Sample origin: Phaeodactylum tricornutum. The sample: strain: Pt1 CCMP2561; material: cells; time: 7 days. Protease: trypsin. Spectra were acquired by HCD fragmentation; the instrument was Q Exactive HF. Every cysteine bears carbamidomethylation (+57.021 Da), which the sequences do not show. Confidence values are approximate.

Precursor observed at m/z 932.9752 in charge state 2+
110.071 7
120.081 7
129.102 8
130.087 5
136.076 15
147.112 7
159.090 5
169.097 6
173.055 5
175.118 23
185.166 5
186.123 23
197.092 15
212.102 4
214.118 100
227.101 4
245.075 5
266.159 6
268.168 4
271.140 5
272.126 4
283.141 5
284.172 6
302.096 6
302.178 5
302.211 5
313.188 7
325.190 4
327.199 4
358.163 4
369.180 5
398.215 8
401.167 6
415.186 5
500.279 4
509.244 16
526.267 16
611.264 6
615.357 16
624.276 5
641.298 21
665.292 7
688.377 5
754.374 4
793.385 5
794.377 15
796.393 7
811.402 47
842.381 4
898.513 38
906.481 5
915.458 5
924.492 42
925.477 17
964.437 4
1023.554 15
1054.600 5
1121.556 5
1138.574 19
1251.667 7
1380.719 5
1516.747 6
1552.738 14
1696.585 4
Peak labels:
mz,ion
110.071,immonium H
129.102,y1-H2O+
130.087,y1-NH3+
147.112,y1+
173.055,internal GD
186.123,a2+
197.092,b2-NH3+
214.118,b2+
245.075,internal DE
266.159,y2-H2O+
271.140,internal NVG
284.172,y2+
302.096,internal GDE
313.188,b3+
358.163,internal DEL
398.215,y3+
401.167,internal VGDE
509.244,y4-NH3+
526.267,y4+
624.276,y5-NH3+
641.298,y5+
754.374,y6+
793.385,y7-H2O+
794.377,y7-NH3+
811.402,y7+
842.381,b8+
906.481,y8-H2O+
924.492,y8+
1023.554,y9+
1121.556,y10-NH3+
1138.574,y10+
1251.667,y11+
1380.719,y12+
1552.738,y14+
Hits:
  VNVGDELDVIGLDQNHK - 0.99
Chemical formula: C79H129N23O29
Monoisotopic mass: 1863.9327 Da
Bond coverage: 14 of 16
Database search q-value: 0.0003
From protein: Elongation factor Tu, chloroplastic (TufA, B7GA11)
Position in protein: 269-285
Species: Phaeodactylum tricornutum
Neutral mass: 1863.936 Da
Residues the ladder does not order: V1-N2, G4-D5